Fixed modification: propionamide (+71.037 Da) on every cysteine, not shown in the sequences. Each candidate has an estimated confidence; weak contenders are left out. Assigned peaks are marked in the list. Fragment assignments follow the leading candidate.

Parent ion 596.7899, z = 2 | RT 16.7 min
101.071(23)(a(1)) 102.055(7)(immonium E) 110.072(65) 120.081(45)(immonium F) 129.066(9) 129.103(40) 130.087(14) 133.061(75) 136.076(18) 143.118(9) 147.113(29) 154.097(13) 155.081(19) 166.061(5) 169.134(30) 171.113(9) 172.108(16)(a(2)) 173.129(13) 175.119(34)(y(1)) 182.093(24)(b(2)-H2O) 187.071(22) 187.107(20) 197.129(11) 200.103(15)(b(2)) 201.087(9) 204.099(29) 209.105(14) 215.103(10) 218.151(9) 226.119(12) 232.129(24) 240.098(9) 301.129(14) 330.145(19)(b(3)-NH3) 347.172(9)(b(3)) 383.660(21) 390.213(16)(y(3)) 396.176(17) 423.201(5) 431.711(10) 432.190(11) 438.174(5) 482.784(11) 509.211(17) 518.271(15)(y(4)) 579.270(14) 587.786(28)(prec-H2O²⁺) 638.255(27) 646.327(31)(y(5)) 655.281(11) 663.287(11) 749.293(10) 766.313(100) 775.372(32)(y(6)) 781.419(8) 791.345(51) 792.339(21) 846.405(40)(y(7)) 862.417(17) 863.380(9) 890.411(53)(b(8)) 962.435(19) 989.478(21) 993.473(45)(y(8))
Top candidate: QAFAEQQSQR [99%]
Modifications: none | Formula: C49H77N17O18 | Mass error: +1.7 ppm | Observed mass: 1191.565 Da

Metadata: Enzymatic digestion was performed using trypsin. The mass spectrometer was Q Exactive.